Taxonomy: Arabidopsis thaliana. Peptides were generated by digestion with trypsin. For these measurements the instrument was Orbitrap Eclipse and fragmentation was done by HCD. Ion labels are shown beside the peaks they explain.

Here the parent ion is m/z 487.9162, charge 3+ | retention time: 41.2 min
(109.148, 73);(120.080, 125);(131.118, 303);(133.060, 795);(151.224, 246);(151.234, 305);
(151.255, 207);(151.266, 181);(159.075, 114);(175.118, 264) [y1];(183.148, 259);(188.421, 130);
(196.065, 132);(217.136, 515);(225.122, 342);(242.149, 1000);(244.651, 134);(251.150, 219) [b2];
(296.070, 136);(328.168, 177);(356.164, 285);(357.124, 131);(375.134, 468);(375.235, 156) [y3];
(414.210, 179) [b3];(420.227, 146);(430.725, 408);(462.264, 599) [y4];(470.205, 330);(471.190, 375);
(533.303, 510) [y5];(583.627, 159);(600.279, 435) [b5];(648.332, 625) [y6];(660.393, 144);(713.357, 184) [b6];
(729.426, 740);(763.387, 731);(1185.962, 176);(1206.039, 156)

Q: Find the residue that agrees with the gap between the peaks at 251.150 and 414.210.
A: The gap is 163.060, which matches tyrosine (Y), residue mass 163.063.

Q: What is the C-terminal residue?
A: Arginine, R.

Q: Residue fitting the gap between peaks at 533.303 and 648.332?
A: The match is aspartate (D): gap 115.029, residue mass 115.027.

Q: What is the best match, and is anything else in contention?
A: LHYADLTDASSLR
Certainty: confident, 99%
Other contenders: none

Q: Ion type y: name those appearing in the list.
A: y1, y3, y4, y5 and y6.